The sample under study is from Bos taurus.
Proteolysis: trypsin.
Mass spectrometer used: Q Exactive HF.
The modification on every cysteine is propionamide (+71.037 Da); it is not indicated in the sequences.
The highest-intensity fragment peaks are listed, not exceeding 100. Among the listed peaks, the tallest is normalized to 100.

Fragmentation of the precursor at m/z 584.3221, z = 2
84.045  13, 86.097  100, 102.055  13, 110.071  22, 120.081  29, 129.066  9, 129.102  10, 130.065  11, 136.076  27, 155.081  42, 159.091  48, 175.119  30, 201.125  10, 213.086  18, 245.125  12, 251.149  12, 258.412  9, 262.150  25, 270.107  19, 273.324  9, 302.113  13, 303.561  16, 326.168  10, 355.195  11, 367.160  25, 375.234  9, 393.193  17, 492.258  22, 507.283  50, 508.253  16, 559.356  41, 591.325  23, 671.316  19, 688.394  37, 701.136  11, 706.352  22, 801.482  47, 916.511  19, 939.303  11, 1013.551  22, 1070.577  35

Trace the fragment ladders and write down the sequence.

Given a precursor m/z of 584.3221 and a charge of 2+, the neutral mass equals 1166.630 Da.

y ions, from the C-terminus, starting at water plus a proton (19.018):
y1 175.119: +156.101 = R
y2 262.150: +87.031 = S
y3 375.234: +113.084 = L/I
y5 559.356: +184.122 = possibly A + L/I
y6 688.394: +129.038 = E
y7 801.482: +113.088 = L/I
y8 916.511: +115.029 = D
y9 1013.551: +97.040 = P
y10 1070.577: +57.026 = G
Subtract the last y ion from the whole peptide (MH+): 97.06 = P

b series, read from the N-terminus, beginning at a proton (1.007):
b2 155.081: +154.074 = possibly G + P
b4 367.160: +212.079 = possibly D + P

The steps fix PGPDLE{184.122}LSR, where a mass stands for residues that they leave open. I and L are not distinguished.

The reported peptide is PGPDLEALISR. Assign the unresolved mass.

The gap of 184.122 is AL, calculated 184.121.
Calculated mass 1166.630 Da; observed 1166.630 Da.

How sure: almost certain
Fragment annotation: y1 (175.119) | y2 (262.150) | y3 (375.234) | y5 (559.356) | y6 (688.394) | y7 (801.482) | y8 (916.511) | y9 (1013.551) | y9++ (507.283) | y10 (1070.577) | b2 (155.081) | b4 (367.160) | y2-NH3 (245.125) | int(IS) (201.125) | int(PD) (213.086) | int(GPD) (270.107) | int(PDL) (326.168) | imm. E-H2O (84.045) | imm. L/I (86.097) | imm. E (102.055)